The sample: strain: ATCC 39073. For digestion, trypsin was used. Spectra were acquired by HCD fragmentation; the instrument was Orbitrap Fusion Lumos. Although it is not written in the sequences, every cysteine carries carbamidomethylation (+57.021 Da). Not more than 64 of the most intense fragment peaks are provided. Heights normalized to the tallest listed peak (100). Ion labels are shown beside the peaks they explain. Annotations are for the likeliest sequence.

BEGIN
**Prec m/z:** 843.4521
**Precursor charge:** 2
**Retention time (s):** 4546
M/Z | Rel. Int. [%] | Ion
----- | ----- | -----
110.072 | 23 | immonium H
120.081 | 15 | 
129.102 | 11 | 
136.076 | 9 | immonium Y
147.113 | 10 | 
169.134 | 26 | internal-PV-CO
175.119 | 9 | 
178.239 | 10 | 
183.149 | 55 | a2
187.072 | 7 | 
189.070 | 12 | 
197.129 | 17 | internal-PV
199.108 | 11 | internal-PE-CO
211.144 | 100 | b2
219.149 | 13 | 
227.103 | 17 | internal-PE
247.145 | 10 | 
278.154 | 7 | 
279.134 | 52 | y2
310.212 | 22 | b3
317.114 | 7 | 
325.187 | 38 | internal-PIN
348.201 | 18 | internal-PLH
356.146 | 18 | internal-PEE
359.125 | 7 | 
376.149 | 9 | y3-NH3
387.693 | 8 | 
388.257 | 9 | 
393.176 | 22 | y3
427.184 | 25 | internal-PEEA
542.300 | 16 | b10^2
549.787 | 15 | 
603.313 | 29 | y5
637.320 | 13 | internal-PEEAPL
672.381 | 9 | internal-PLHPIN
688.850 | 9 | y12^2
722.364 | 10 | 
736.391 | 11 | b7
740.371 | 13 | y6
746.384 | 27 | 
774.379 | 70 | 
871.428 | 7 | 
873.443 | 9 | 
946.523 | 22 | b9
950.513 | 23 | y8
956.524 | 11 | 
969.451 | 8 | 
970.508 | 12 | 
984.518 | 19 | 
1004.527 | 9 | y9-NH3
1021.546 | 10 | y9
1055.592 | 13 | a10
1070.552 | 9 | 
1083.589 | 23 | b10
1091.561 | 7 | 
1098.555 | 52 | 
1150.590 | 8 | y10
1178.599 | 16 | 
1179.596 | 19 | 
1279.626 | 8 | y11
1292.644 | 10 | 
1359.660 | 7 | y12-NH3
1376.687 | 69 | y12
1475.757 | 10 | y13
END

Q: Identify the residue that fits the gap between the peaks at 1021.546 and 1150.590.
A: A residue mass of 129.043, that of glutamate (E), matches the observed gap of 129.044.

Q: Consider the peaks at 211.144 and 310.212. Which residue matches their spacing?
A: Gap 99.068: valine (V), residue mass 99.068.

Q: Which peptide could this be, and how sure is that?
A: IPVPEEAPLHPINPY
Confidence in the match: 0.99

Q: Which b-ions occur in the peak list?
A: b2, b3, b7, b9 and b10.

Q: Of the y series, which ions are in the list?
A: y2, y3, y5, y6, y8, y9, y10, y11, y12 and y13.

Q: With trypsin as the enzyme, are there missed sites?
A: No, none.

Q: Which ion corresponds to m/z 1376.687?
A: The annotation at m/z 1376.687 is y12, which stands for the last 12 residues (PEEAPLHPINPY), charge 1+.